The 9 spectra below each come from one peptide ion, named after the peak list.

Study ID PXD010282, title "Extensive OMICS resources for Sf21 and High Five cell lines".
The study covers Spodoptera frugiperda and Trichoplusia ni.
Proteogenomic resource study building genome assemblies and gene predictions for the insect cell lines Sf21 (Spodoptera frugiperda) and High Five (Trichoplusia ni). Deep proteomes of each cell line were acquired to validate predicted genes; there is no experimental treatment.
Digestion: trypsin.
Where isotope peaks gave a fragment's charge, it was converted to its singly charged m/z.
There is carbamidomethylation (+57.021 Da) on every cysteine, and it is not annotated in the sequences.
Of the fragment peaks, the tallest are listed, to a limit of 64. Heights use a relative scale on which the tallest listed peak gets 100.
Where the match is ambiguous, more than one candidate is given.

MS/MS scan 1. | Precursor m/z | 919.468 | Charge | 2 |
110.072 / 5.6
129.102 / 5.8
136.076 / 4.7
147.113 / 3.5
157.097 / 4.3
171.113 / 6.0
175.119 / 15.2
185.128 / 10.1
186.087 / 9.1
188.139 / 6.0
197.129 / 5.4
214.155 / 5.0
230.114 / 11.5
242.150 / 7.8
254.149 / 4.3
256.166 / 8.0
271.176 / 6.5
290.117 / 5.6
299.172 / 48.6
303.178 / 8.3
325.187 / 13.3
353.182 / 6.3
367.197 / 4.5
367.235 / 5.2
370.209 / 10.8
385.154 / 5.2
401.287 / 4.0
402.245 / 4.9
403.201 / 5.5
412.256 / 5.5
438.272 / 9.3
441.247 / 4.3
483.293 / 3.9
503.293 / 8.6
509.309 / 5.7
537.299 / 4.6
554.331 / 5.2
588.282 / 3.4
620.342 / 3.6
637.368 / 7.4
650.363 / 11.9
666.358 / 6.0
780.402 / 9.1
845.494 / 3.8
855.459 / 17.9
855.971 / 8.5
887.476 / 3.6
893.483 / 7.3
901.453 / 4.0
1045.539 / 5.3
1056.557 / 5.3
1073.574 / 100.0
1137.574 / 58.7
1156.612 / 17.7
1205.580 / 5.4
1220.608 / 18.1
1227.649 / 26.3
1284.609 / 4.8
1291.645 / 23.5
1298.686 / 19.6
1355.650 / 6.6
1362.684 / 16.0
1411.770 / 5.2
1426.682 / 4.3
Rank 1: LGQLAAM[+15.9949]PM[+15.9949]LNYTVQR
How sure: 99%
Formula: C79H132N22O24S2 | Calculated monoisotopic mass: 1836.9226 Da | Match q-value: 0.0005 | Observed mass: 1836.921 Da
Peak labels:
mz,ion
175.119,y1
303.178,y2
402.245,y3
503.293,y4
666.358,y5
780.402,y6
893.483,y7
1137.574,y9
1284.609,y10
1355.650,y11
1426.682,y12
171.113,b2
299.172,b3
412.256,b4
483.293,b5
554.331,b6
1073.574,y9-64
1220.608,y10-64
1291.645,y11-64
1362.684,y12-64
537.299,b6-17
637.368,b7-64
271.176,a3
887.476,precursor-64^2
256.166,LAA internal
290.117,AAM[+15.9949] internal
370.209,GQLA internal
403.201,LAAM[+15.9949] internal
136.076,immonium Y

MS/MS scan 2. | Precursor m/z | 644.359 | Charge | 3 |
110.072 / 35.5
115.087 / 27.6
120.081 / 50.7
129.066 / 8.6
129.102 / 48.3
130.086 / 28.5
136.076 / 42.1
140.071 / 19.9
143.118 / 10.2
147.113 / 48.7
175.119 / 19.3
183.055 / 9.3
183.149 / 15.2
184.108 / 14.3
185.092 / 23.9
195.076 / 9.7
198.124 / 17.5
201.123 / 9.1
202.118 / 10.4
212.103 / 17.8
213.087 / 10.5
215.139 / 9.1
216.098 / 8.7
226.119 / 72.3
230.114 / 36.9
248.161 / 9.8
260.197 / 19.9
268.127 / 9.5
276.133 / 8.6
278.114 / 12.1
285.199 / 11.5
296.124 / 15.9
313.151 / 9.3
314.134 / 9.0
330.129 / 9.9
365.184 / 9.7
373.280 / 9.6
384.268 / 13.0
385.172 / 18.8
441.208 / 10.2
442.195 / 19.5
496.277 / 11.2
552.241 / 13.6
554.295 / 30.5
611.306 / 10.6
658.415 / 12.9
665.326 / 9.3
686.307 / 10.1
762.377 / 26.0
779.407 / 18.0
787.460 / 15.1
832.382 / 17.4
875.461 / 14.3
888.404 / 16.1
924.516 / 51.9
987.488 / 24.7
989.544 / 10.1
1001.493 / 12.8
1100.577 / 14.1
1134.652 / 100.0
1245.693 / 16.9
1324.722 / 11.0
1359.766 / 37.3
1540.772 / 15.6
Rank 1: QTTAGLPQPIHEGIDILK
How sure: 99%
Formula: C86H143N23O27 | Calculated monoisotopic mass: 1930.0524 Da | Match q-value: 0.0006 | Observed mass: 1930.055 Da
Peak labels:
mz,ion
147.113,y1
260.197,y2
373.280,y3
658.415,y6
787.460,y7
924.516,y8
1134.652,y10
1359.766,y12
230.114,b2
129.102,y1-18
130.086,y1-17
1245.693,y11-17
212.103,b2-18
213.087,b2-17
313.151,b3-18
314.134,b3-17
385.172,b4-17
441.208,b5-18
442.195,b5-17
554.295,b6-18
779.407,b8-18
989.544,b10-18
1540.772,b15-18
202.118,a2
129.066,AG internal
198.124,PQ-28 internal
226.119,PQ internal
110.072,immonium H

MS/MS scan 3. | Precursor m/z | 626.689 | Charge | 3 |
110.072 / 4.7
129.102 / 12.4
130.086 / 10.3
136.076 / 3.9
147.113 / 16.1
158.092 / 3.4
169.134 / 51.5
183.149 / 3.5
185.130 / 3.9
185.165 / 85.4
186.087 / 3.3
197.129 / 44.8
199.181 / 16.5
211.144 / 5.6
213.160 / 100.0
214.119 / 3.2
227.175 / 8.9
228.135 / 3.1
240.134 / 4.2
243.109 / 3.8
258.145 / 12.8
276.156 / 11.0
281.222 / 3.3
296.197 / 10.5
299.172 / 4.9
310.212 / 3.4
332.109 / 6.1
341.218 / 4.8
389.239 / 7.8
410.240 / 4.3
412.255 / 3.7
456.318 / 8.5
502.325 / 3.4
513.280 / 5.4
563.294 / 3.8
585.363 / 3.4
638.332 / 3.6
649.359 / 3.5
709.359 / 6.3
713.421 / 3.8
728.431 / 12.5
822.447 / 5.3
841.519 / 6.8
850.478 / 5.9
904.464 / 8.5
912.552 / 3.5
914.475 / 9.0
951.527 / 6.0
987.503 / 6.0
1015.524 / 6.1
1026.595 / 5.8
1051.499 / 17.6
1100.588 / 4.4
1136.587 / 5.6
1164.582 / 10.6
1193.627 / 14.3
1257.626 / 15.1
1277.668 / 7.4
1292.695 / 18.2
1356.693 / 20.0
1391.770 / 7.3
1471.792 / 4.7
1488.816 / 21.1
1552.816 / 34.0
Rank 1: VLIPVVNQTHQM[+15.9949]LLEK
How sure: 99%
Formula: C84H144N22O24S | Calculated monoisotopic mass: 1877.0445 Da | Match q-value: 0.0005 | Observed mass: 1877.045 Da
Peak labels:
mz,ion
147.113,y1
276.156,y2
389.239,y3
502.325,y4
649.359,y5
914.475,y7
1015.524,y8
1257.626,y10
1356.693,y11
1552.816,y13
213.160,b2
129.102,y1-18
130.086,y1-17
258.145,y2-18
585.363,y5-64
713.421,y6-64
850.478,y7-64
951.527,y8-64
563.294,y9-18^2
1193.627,y10-64
1292.695,y11-64
1391.770,y12-64
1488.816,y13-64
185.165,a2
169.134,PV-28 internal
183.149,IP-28 internal
197.129,PV internal
199.181,LI-28 internal
211.144,IP internal
214.119,VN internal
227.175,LI internal
243.109,NQ internal
296.197,PVV internal
310.212,IPV internal
410.240,PVVN internal
110.072,immonium H

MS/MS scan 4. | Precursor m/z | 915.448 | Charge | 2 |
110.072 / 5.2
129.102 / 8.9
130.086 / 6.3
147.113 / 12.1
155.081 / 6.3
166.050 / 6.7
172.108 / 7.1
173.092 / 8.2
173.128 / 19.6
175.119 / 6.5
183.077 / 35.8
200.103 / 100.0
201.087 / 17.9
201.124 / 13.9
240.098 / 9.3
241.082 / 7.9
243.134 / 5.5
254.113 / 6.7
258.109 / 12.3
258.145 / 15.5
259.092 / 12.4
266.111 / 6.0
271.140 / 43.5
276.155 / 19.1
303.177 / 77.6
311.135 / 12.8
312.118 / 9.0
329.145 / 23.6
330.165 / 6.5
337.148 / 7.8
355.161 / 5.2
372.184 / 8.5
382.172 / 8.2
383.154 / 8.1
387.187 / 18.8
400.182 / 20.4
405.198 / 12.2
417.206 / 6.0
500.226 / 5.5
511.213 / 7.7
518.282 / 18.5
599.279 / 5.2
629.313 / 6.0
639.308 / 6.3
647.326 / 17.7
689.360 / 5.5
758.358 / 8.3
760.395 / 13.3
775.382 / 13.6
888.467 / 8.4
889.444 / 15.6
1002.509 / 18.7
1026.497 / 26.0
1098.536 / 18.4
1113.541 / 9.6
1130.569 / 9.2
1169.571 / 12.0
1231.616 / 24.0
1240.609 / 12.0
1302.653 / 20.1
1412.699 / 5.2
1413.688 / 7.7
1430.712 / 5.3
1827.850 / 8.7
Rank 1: AQAEQATQNLQELEEK
How sure: 99%
Formula: C75H124N22O31 | Calculated monoisotopic mass: 1828.8803 Da | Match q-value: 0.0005 | Observed mass: 1828.881 Da
Peak labels:
mz,ion
147.113,y1
276.155,y2
405.198,y3
518.282,y4
647.326,y5
775.382,y6
888.467,y7
1002.509,y8
1130.569,y9
1231.616,y10
1302.653,y11
1430.712,y12
200.103,b2
271.140,b3
400.182,b4
599.279,b6
129.102,y1-18
130.086,y1-17
258.145,y2-18
387.187,y3-18
629.313,y5-18
758.358,y6-17
1113.541,y9-17
1412.699,y12-18
1413.688,y12-17
183.077,b2-17
254.113,b3-17
382.172,b4-18
383.154,b4-17
511.213,b5-17
172.108,a2
155.081,AT-18 internal
173.092,AT internal
201.087,AE internal
240.098,EQ-18 internal
241.082,EE-18 internal
243.134,EL internal
258.109,EQ internal
259.092,EE internal
311.135,QAE-18 internal
329.145,QAE internal

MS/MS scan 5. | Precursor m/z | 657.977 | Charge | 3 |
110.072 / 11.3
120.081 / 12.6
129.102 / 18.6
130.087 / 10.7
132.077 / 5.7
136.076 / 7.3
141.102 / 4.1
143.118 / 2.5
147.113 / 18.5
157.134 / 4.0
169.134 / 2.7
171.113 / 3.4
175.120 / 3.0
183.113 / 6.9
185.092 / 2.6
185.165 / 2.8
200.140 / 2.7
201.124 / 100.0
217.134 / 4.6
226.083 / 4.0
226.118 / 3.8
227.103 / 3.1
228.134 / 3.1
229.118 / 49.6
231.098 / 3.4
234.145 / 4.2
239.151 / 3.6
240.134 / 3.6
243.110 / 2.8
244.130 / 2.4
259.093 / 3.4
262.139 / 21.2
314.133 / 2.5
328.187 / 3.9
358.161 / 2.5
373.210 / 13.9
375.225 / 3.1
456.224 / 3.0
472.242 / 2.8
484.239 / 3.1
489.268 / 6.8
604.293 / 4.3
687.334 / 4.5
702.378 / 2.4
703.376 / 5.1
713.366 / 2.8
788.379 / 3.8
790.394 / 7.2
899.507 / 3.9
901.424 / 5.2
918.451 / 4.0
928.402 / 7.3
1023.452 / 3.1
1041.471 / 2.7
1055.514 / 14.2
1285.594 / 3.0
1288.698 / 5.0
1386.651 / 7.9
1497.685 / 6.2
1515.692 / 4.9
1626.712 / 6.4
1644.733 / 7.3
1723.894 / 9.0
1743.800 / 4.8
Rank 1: DLVEETTEHQSVDNIDK
How sure: 99%
Formula: C81H130N22O35 | Calculated monoisotopic mass: 1970.9069 Da | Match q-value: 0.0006 | Observed mass: 1970.909 Da
Peak labels:
mz,ion
147.113,y1
262.139,y2
375.225,y3
489.268,y4
604.293,y5
790.394,y7
918.451,y8
1055.514,y9
1285.594,y11
1386.651,y12
1515.692,y13
1644.733,y14
1743.800,y15
229.118,b2
328.187,b3
129.102,y1-18
130.087,y1-17
244.130,y2-18
472.242,y4-17
901.424,y8-17
1497.685,y13-18
1626.712,y14-18
201.124,a2
200.140,NI-28 internal
228.134,NI internal
231.098,ET internal
259.093,EE internal
358.161,VEE internal
110.072,immonium H

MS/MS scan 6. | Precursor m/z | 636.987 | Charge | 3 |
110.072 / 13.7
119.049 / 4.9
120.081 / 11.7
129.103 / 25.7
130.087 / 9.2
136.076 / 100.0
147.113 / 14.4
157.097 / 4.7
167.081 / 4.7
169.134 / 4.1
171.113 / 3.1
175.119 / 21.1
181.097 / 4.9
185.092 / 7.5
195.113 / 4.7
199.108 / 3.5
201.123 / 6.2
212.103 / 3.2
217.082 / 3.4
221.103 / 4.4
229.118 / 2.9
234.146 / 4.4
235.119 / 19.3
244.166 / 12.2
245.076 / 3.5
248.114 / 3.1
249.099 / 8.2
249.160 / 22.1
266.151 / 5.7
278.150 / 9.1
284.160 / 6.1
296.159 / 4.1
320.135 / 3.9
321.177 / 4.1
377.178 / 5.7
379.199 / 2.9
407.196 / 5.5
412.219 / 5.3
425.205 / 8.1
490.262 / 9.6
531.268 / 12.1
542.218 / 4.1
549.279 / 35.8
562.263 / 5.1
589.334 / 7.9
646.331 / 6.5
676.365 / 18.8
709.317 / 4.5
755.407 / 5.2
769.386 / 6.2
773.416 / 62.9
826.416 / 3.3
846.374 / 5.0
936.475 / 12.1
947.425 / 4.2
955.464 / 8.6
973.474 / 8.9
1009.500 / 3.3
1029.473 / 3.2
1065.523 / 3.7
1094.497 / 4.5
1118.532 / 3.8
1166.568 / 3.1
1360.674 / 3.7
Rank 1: HPSVQPPTEYPSVLSDR
How sure: 99%
Formula: C84H129N23O28 | Calculated monoisotopic mass: 1907.9377 Da | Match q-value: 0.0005 | Observed mass: 1907.939 Da
Peak labels:
mz,ion
175.119,y1
377.178,y3
490.262,y4
589.334,y5
676.365,y6
773.416,y7
936.475,y8
1065.523,y9
1166.568,y10
1360.674,y12
235.119,b2
549.279,b5
646.331,b6
973.474,b9
755.407,y7-18
531.268,b5-18
826.416,b8-18
955.464,b9-18
1118.532,b10-18
157.097,PS-28 internal
167.081,PS-18 internal
171.113,PT-28 internal
181.097,PT-18 internal
185.092,PS internal
195.113,PP internal
199.108,PT internal
201.123,LS internal
266.151,PSV-18 internal
278.150,PPT-18 internal
284.160,PSV internal
296.159,PPT internal
412.219,PSVQ internal
425.205,PPTE internal
110.072,immonium H
136.076,immonium Y

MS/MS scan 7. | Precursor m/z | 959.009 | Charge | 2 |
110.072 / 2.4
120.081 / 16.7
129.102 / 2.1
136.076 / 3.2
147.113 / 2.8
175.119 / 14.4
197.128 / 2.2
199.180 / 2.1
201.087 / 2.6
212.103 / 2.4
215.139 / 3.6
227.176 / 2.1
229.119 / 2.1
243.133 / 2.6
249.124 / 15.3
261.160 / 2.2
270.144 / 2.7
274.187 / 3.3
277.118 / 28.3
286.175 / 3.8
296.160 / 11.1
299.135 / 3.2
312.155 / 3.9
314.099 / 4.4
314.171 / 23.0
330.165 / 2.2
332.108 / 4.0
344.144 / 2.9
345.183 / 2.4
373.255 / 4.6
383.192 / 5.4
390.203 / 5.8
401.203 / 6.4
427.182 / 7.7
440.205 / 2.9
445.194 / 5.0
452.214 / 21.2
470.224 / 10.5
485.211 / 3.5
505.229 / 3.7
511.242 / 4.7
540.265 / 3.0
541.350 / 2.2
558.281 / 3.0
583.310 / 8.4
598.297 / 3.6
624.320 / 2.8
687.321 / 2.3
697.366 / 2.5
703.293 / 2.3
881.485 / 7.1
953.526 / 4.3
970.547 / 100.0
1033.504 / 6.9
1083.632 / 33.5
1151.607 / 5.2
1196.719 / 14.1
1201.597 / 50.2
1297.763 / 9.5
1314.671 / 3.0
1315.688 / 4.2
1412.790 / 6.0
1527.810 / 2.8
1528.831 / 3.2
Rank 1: FELDDTLLPNSWIVVR
How sure: 99%
Formula: C89H137N21O26 | Calculated monoisotopic mass: 1916.0044 Da | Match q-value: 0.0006 | Observed mass: 1916.003 Da
Peak labels:
mz,ion
175.119,y1
274.187,y2
373.255,y3
970.547,y8
1083.632,y9
1196.719,y10
1297.763,y11
1412.790,y12
1527.810,y13
277.118,b2
390.203,b3
505.229,b4
953.526,y8-17
703.293,b6-18
249.124,a2
197.128,TL-18 internal
199.180,LL-28 internal
212.103,PN internal
215.139,TL internal
227.176,LL internal
229.119,LD internal
243.133,EL internal
299.135,PNS internal
312.155,DTL-18 internal
314.099,DDT-18 internal
330.165,DTL internal
332.108,DDT internal
344.144,LDD internal
445.194,LDDT internal
485.211,PNSW internal
598.297,PNSWI internal
697.366,PNSWIV internal
120.081,immonium F

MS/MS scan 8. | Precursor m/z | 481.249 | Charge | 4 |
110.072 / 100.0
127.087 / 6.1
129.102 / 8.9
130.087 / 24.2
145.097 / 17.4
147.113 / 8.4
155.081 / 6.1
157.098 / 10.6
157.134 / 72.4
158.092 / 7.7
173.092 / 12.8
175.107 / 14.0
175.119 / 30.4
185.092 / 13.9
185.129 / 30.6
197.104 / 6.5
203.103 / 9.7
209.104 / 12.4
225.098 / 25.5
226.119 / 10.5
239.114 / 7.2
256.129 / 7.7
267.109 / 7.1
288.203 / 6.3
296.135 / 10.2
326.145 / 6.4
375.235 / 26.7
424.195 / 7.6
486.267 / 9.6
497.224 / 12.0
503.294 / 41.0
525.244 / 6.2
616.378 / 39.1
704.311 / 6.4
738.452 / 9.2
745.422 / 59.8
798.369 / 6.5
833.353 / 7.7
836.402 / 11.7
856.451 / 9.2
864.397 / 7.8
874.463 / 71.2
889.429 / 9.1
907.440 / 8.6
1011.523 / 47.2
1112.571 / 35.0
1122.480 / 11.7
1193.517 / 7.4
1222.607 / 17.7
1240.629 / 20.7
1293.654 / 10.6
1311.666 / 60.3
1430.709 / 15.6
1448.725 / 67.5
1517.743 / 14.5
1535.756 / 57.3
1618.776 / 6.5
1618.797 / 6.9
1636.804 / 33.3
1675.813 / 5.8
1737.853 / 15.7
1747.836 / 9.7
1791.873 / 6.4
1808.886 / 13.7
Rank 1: LATTSHAQTHEEIQSLR
How sure: 99%
Formula: C80H132N26O29 | Calculated monoisotopic mass: 1920.9654 Da | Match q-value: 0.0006 | Observed mass: 1920.967 Da
Peak labels:
mz,ion
175.119,y1
288.203,y2
375.235,y3
503.294,y4
616.378,y5
745.422,y6
874.463,y7
1011.523,y8
1112.571,y9
1240.629,y10
1311.666,y11
1448.725,y12
1535.756,y13
1636.804,y14
1737.853,y15
1808.886,y16
185.129,b2
158.092,y1-17
486.267,y4-17
856.451,y7-18
1222.607,y10-18
1293.654,y11-18
1430.709,y12-18
1517.743,y13-18
1618.797,y14-18
1791.873,y16-17
157.134,a2
145.097,AT-28 internal
155.081,AT-18 internal
173.092,AT internal
175.107,TT-28 internal
185.092,TT-18 internal
197.104,SH-28 internal
203.103,TT internal
209.104,HA internal
225.098,SH internal
239.114,TH internal
267.109,HE internal
296.135,SHA internal
326.145,TSH internal
424.195,SHAQ internal
110.072,immonium H

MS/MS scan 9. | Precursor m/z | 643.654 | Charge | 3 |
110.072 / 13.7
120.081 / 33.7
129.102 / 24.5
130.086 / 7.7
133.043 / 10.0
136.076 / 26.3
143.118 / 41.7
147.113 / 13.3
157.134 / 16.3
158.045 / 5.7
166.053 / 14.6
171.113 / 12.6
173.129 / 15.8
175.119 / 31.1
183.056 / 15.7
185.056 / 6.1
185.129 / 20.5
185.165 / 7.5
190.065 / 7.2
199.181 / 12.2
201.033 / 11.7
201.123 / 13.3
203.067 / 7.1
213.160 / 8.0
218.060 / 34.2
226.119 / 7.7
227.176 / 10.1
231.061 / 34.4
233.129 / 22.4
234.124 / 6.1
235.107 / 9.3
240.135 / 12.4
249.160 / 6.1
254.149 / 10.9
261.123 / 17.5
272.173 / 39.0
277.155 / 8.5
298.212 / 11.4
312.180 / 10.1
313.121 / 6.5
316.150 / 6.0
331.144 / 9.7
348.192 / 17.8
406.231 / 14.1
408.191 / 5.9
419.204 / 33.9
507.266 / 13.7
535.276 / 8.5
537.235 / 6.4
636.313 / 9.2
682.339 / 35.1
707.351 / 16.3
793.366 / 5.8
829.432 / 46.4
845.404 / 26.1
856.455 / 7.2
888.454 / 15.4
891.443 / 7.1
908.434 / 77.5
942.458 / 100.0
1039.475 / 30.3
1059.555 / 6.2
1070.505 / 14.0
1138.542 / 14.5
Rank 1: GCLYAILVMPQNQEHR
How sure: 90%
Formula: C83H133N25O24S2 | Calculated monoisotopic mass: 1927.9397 Da | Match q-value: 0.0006 | Observed mass: 1927.940 Da
Peak labels:
mz,ion
175.119,y1
312.180,y2
908.434,y7
1039.475,y8
1138.542,y9
856.455,y14^2
218.060,b2
331.144,b3
793.366,y6-18
190.065,a2
298.212,AIL internal
348.192,LYA internal
110.072,immonium H
133.043,immonium C(cam)
136.076,immonium Y